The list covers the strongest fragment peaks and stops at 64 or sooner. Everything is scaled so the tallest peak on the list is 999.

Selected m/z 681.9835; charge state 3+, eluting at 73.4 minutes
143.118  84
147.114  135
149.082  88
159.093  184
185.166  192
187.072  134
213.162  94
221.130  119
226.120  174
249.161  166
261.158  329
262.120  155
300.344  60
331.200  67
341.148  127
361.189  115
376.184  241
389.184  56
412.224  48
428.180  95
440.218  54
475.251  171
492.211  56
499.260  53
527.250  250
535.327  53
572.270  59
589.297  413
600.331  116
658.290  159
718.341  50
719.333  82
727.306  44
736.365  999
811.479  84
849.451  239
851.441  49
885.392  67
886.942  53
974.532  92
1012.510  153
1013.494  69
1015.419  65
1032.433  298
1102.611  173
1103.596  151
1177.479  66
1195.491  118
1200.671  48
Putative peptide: SPDQVMSTGEYIFNVDNK - firm, 99%
Molecular formula: C88H134N22O32S | Calculated monoisotopic mass: 2042.9255 Da | Share of listed intensity explained: 66% | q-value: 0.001 | Protein's organism: Plasmodium falciparum | Residues the ladder does not order: S1-Q4, S7-E10
Interpreted peaks: y1 (147.114) | y2 (261.158) | y3 (376.184) | y4 (475.251) | y5 (589.297) | y6 (736.365) | y7 (849.451) | y8 (1012.510) | b4 (428.180) | b5 (527.250) | b6 (658.290) | b10 (1032.433) | b11 (1195.491) | y5-NH3 (572.270) | y6-NH3 (719.333) | b7-H2O (727.306) | b9-H2O (885.392) | b10-NH3 (1015.419) | b11-H2O (1177.479) | internal GE (187.072) | internal FN (262.120) | internal PDQ (341.148) | internal FNV (361.189) | internal PDQV (440.218)

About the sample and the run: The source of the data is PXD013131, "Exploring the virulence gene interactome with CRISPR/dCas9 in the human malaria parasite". The sample under study is from Plasmodium falciparum 3D7. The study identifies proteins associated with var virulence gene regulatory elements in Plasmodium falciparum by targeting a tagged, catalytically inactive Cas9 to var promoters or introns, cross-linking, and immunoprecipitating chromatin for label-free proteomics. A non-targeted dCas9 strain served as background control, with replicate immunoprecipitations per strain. Sample details: strain: 3D7. The proteins were cleaved with trypsin. The measurements used Q Exactive HF-X as the mass spectrometer and HCD for fragmentation.